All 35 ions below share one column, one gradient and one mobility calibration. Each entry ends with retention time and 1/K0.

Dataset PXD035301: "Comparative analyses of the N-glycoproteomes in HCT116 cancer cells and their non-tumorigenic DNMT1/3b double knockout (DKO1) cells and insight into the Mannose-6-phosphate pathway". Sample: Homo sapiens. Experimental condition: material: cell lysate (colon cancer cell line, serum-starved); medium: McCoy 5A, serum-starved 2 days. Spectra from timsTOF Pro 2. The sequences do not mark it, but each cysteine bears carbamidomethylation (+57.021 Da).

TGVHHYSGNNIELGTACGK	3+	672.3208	13.0	0.874
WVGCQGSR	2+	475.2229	7.8	0.825
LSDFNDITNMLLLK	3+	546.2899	50.2	0.823
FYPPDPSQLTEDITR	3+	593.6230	40.0	0.826
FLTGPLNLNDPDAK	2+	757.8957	35.1	1.021
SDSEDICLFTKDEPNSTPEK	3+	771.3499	26.3	0.903
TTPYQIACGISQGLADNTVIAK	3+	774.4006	46.6	1.028
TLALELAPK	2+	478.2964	27.8	0.841
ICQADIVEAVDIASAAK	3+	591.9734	39.9	0.884
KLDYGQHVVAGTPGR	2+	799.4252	14.2	1.038
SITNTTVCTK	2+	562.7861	10.6	0.889
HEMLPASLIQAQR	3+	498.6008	26.9	0.841
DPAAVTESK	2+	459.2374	7.5	0.801
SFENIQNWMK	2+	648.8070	34.0	0.935
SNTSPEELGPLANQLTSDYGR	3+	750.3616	37.5	0.885
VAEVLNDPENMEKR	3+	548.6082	19.4	0.822
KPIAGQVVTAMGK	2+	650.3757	17.0	0.976
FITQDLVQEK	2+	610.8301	26.5	0.962
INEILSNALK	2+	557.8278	27.8	0.920
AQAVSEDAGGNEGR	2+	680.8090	7.3	0.922
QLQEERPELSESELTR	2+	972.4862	22.4	1.158
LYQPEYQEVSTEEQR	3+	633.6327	22.7	0.918
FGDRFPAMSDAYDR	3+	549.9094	26.3	0.760
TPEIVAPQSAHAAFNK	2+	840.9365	21.3	1.161
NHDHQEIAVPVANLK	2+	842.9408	20.9	1.078
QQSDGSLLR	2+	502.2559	15.4	0.860
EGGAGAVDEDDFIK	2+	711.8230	25.5	1.004
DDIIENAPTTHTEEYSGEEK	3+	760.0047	21.7	0.935
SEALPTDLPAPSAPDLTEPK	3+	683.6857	37.0	0.878
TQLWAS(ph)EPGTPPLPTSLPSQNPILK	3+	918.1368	48.8	1.044
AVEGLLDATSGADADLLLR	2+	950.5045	46.6	1.169
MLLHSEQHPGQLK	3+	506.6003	12.2	0.813
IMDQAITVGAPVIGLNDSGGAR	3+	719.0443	40.0	1.004
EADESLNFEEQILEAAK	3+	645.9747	44.1	0.877
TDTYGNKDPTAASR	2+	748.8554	7.9	0.990